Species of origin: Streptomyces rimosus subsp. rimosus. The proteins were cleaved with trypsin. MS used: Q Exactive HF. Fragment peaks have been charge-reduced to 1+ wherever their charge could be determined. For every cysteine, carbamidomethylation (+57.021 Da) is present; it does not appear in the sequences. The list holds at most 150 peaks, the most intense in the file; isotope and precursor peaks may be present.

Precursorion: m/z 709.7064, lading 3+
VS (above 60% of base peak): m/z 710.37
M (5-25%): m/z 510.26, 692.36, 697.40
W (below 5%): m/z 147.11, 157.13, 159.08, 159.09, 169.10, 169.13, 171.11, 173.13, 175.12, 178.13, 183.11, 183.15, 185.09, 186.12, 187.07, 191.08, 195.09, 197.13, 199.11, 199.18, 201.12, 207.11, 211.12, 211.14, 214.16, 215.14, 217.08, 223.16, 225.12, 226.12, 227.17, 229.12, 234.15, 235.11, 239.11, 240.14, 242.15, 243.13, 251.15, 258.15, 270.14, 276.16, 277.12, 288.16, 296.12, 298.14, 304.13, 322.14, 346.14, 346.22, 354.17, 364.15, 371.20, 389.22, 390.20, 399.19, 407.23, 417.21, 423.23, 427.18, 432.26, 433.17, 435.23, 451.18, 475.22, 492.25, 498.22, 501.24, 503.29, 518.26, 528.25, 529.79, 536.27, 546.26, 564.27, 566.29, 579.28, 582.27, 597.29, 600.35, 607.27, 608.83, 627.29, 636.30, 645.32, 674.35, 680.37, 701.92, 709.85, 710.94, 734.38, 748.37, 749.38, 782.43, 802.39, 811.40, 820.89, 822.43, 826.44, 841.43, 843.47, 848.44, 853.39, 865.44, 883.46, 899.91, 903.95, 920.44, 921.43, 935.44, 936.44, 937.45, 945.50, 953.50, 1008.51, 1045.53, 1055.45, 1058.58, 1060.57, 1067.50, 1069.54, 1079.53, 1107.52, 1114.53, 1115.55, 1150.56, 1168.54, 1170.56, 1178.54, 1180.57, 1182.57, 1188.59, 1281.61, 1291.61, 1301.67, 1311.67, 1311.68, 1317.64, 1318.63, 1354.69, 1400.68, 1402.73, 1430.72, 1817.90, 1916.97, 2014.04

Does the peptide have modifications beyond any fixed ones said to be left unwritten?
No, none.

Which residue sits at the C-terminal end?
The residue is arginine (R).

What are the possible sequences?
IPVHRPTAADWGEPPASGLR
Confidence in the match: 0.99

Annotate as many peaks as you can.
| m/z | ion |
|---|---|
| 697.40 | y7 |
| 600.35 | y6 |
| 270.14 | internal PTA |
| 258.15 | internal SGL |
| 883.46 | y9 |
| 1430.72 | b13 |
| 1058.58 | b10 |
| 2014.04 | y19 |
| 175.12 | y1 |
| 1916.97 | y18 |
| 159.09 | W immonium |
| 1817.90 | y17 |
| 1301.67 | b12 |
| 680.37 | y7-NH3 |
| 240.14 | internal SGL-H2O |
| 211.14 | b2 |
| 1069.54 | y10 |
| 529.79 | b10++ |
| 826.44 | y8 |
| 183.15 | a2 |
| 215.14 | b4-H2O++ |
| 432.26 | y4 |
| 848.44 | b16++ |
| 503.29 | y5 |

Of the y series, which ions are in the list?
y1, y4, y5, y6, y7, y8, y9, y10, y17, y18 and y19.

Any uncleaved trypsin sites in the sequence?
Missed sites: 0.

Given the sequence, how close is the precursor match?
Error in ppm: -2.2 (calculated m/z 709.7080).

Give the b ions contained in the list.
b2, b10, b12, b13 and b16.